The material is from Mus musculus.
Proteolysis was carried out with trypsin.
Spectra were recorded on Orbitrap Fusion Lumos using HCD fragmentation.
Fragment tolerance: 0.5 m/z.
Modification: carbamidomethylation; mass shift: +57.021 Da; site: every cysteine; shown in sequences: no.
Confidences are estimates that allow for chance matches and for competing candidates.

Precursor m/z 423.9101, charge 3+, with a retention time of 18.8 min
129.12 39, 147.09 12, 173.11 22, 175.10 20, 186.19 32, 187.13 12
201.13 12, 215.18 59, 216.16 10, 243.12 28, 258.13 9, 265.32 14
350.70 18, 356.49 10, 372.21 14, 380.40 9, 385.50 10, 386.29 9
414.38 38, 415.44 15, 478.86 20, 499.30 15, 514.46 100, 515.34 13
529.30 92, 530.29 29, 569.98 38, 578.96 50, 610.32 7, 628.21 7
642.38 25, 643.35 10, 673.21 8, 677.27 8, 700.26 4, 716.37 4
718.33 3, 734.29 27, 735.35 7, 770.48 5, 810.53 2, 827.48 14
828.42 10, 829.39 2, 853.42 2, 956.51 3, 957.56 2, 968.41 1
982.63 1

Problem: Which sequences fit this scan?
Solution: LEAEGKIPKER 99%

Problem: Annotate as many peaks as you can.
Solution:
- y1, 175.10
- a2 or y5³⁺, 215.18
- b2, 243.12
- y4²⁺, 265.32
- y7²⁺, 414.38
- y8²⁺, 478.86
- y9²⁺, 514.46
- y4, 529.30
- y4 isotope, 530.29
- y10-H2O²⁺, 569.98
- y10²⁺, 578.96
- b6-H2O, 610.32
- b6, 628.21
- y5, 642.38
- y5 isotope, 643.35
- y6, 770.48
- y7, 827.48
- y8, 956.51
- y8 isotope, 957.56

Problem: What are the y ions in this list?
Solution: y1, y4, y5, y6, y7, y8, y9 and y10.